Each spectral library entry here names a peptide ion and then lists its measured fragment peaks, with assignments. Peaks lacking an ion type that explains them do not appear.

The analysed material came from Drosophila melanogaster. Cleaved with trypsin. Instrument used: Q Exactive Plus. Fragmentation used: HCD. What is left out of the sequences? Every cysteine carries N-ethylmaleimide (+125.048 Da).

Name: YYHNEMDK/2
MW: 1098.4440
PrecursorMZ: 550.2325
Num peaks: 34
84.045 16 E-H2O immonium
84.082 33 K-NH3 immonium
87.056 6 N immonium
88.040 4 D immonium
101.108 5 K immonium
102.055 6 E immonium
110.072 42 H immonium
129.103 45 y1-H2O
130.087 27 y1-NH3
136.076 100 Y immonium
147.113 59 y1
226.083 12 int(NE-H2O)
244.093 9 int(NE)
244.129 3 y2-H2O
252.109 6 int(HN)
262.140 16 y2
299.139 76 a2
327.133 9 b2
381.152 3 int(HNE)
387.166 100 y6(2+)
393.180 8 y3
446.183 5 b3-H2O
464.194 20 b3
468.698 45 y7(2+)
522.223 6 y4
541.716 7 prec-NH3(2+)
578.237 3 b4
636.267 35 y5
707.277 9 b5
755.313 4 y6-H2O
773.325 78 y6
838.323 7 b6
936.390 13 y7
953.350 9 b7
Assignment confidence: confident

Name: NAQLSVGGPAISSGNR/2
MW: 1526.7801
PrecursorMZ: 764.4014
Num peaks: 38
158.093 6 a2
175.119 6 y1
185.128 4 int(AI)
186.088 9 b2
200.103 5 int(AQ)
214.155 5 int(QL-CO)
242.150 19 int(QL)
296.136 3 b3-H2O
297.120 7 b3-NH3
311.171 3 int(VGGP)
313.187 3 int(AQL)
314.146 62 b3
329.182 3 int(QLS)
346.184 4 y3
399.235 3 a4
409.219 3 b4-H2O
410.203 3 b4-NH3
427.231 21 b4
433.217 4 y4
496.252 8 b5-H2O
497.233 6 b5-NH3
514.263 6 b5
520.248 27 y5
595.321 12 b6-H2O
613.332 4 b6
633.333 5 y6
652.341 3 b7-H2O
662.854 6 y14-H2O(2+)
670.359 3 b7
671.861 3 y14(2+)
709.358 3 b8-H2O
801.423 21 y8
858.444 29 y9
915.465 100 y10
1014.535 30 y11
1083.550 3 y12-H2O
1101.566 66 y12
1214.651 28 y13
Assignment confidence: confident